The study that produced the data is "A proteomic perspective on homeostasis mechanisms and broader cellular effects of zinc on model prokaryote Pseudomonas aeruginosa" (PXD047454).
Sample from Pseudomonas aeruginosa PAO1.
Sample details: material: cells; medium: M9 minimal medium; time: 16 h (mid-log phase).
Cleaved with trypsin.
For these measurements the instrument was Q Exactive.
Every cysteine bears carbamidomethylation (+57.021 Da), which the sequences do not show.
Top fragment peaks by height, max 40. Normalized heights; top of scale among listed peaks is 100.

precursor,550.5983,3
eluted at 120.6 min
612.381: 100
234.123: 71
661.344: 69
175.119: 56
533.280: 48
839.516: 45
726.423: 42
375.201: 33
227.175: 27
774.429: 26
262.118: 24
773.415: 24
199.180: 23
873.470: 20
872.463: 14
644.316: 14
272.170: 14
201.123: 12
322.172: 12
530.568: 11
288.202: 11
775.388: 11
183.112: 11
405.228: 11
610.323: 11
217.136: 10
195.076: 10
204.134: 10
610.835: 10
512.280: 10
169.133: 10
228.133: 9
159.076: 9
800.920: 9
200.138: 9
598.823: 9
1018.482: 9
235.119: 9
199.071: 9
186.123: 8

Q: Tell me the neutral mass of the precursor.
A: 1648.773 Da, which is the difference m/z − 1.00728 multiplied by 3.

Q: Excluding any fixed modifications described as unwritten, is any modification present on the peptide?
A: No, none to report.

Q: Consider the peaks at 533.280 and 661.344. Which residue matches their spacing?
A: Delta = 128.064; match: glutamine (Q) (residue mass 128.059).

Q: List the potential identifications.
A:
1. ASSGLSEDEIQQMVR (confidence 99%)

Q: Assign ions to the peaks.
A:
- 159.076: b2
- 175.119: y1
- 405.228: y3
- 533.280: y4
- 644.316: y5-NH3
- 661.344: y5
- 774.429: y6

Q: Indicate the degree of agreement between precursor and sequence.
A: The computed m/z is 550.5982; the error is therefore +0.3 ppm.

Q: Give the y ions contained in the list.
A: y1, y3, y4, y5 and y6.